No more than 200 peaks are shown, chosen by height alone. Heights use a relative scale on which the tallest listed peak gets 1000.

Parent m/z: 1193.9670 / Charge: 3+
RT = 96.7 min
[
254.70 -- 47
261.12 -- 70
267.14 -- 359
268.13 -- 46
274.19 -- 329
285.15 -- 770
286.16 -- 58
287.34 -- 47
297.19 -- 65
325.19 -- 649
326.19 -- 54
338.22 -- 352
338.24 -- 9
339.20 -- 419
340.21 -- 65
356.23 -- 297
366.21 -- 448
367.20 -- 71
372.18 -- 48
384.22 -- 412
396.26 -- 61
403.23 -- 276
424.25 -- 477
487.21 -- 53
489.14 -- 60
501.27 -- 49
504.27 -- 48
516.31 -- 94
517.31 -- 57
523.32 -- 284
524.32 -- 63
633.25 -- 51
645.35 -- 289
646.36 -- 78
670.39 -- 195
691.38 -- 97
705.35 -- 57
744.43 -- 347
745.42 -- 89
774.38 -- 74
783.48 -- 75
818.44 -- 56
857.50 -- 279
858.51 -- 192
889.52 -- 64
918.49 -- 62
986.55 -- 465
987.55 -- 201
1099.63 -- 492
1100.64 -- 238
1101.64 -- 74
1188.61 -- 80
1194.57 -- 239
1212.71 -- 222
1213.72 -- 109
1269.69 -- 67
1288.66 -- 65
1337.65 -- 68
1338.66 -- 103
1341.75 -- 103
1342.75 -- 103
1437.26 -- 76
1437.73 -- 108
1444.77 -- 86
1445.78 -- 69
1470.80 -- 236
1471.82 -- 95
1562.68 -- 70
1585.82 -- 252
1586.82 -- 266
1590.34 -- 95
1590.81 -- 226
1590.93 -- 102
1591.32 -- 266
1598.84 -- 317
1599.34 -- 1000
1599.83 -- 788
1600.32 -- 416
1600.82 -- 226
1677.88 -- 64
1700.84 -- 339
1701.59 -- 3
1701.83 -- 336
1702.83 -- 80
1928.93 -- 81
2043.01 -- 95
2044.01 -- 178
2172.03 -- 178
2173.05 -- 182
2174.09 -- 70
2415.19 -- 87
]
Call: QVGVPNIVVFLNKEDQVDDEELLELVELEVR (99%)
Theoretical neutral mass: 3578.8720 Da
Precursor error: +2.0 ppm
Explained intensity: 78%
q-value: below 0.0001
Protein match: Elongation factor Tu, chloroplastic (tufA, A0T0K6)
Residues: 125-155
Organism: Phaeodactylum tricornutum
Measured neutral mass: 3578.879 Da
Explained peaks: 267.14 [b3-H2O+], 268.13 [b3-NH3+], 274.19 [y2+], 285.15 [b3+], 286.16 [b3+ isotope], 325.19 [internal PNI], 326.19 [internal PNI isotope], 356.23 [a4+], 366.21 [b4-H2O+], 367.20 [b4-NH3+], 372.18 [internal NKE], 384.22 [b4+], 403.23 [y3+], 424.25 [internal VPNI], 489.14 [internal DDEE], 516.31 [y4+], 523.32 [internal PNIVV], 524.32 [internal PNIVV isotope], 645.35 [y5+], 646.36 [y5+ isotope], 670.39 [internal PNIVVF], 691.38 [b7-NH3+], 744.43 [y6+], 745.42 [y6+ isotope], 818.44 [b15-NH3++], 857.50 [y7+], 858.51 [y7+ isotope], 889.52 [b9-NH3+], 986.55 [y8+], 987.55 [y8+ isotope], 1099.63 [y9+], 1100.64 [y9+ isotope], 1101.64 [y9+ 2nd isotope], 1212.71 [y10+], 1213.72 [y10+ isotope], 1288.66 [b23-H2O++], 1337.65 [y22++], 1341.75 [y11+], 1342.75 [y11+ isotope], 1470.80 [y12+], 1585.82 [y13+], 1586.82 [y13+ isotope], 1590.34 [y27-NH3++], 1598.84 [y27++], 1599.34 [y27++ isotope], 1599.83 [y27++ 2nd isotope], 1600.32 [y27++ 3rd isotope], 1700.84 [y14+], 1701.83 [y14+ isotope], 1702.83 [y14+ 2nd isotope], 2043.01 [y17+], 2044.01 [y17+ isotope], 2172.03 [y18+], 2173.05 [y18+ isotope]

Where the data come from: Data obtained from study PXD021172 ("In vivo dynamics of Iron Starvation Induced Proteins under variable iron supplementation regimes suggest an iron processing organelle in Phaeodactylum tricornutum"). Species: Phaeodactylum tricornutum. Cells grown in Mf medium, then 3 days iron-deficient ± 1 µM Ga(III)-DFCH; sonication with digitonin, acetone precipitation, trypsin digestion, ZipTip desalting; nanoLC C18 50 cm, 2 h gradient, Q Exactive Plus, HCD Top20 DDA. Recorded for this sample: material: cells. Proteolytic enzyme: trypsin. Acquisition instrument: Q Exactive Plus.